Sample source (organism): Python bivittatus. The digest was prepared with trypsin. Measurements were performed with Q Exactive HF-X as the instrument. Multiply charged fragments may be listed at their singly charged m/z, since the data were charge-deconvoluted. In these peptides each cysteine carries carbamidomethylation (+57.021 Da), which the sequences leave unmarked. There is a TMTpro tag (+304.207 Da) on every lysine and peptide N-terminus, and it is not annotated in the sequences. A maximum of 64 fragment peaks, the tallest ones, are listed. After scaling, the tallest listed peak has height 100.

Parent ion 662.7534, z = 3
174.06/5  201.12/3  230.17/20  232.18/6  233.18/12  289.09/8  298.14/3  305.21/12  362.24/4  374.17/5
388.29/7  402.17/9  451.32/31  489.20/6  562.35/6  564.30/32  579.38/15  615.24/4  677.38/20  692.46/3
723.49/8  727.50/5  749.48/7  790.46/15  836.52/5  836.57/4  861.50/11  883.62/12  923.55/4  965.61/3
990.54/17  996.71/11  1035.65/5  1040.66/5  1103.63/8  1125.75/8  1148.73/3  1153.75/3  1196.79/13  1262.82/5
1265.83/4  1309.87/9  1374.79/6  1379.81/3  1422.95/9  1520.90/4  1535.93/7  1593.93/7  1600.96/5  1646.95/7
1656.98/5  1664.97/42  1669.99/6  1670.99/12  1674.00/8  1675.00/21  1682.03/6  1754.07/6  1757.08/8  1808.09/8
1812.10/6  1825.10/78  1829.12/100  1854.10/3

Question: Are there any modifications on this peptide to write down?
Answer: No, none to report.

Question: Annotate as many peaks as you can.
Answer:
451.32 → y1 +K
883.62 → y2 +K
996.71 → y3 +I
1125.75 → y4 +E
1196.79 → y5 +A
1309.87 → y6 +L
1422.95 → y7 +I
362.24 → b1 +G
564.30 → b3 +SD
677.38 → b4 +I
790.46 → b5 +L
861.50 → b6 +A
990.54 → b7 +E
1103.63 → b8 +I
1535.93 → b9 +K
305.21 → whole tag

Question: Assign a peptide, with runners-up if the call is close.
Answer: GSDILAEIKK
P(correct): 0.99
Not ruled out: none

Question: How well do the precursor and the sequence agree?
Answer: +2.1 ppm, based on a calculated m/z of 662.7520.

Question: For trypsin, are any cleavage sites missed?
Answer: It contains 1, located after K9.

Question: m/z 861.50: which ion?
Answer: m/z 861.50 represents b6, namely the first 6 residues (GSDILA), charge 1+.